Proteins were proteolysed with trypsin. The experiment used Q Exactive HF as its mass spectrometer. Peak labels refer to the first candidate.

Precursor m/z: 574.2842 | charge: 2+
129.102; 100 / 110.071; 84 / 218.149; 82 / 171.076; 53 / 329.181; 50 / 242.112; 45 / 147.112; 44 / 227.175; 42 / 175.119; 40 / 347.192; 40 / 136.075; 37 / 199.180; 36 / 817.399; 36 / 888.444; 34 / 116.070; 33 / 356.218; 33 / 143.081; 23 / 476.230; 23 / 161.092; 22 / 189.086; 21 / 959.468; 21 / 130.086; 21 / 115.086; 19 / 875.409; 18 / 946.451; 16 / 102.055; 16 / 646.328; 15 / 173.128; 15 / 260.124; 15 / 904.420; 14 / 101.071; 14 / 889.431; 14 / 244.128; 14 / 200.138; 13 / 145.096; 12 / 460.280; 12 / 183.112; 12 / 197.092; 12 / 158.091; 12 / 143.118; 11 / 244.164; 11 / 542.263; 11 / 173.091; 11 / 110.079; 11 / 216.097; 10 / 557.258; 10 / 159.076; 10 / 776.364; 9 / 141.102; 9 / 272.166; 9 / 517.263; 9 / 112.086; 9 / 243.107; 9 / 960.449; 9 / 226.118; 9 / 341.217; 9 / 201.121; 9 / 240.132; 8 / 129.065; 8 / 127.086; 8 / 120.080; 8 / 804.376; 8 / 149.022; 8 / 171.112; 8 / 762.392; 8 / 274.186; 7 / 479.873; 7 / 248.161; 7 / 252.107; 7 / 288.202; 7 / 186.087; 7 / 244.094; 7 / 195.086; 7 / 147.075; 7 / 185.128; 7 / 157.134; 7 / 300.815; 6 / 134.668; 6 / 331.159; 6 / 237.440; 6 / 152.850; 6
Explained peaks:
147.112 → y1
218.149 → y2
347.192 → y3
476.230 → y4
646.328 → y6
817.399 → y8
888.444 → y9
959.468 → y10
189.086 → b2
260.124 → b3
331.159 → b4
129.102 → y1-H2O
130.086 → y1-NH3
200.138 → y2-H2O
201.121 → y2-NH3
329.181 → y3-H2O
171.076 → b2-H2O
242.112 → b3-H2O
161.092 → a2
226.118 → TAA-H2O internal
243.107 → AGN internal
244.128 → TAA internal
102.055 → E immonium
Suggested sequence: STAAGNAVEEAK
Confidence: firm
Monoisotopic mass: 1146.5517 Da; Precursor error: +1.9 ppm; Intensity explained: 46%; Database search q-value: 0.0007; Observed mass: 1146.554 Da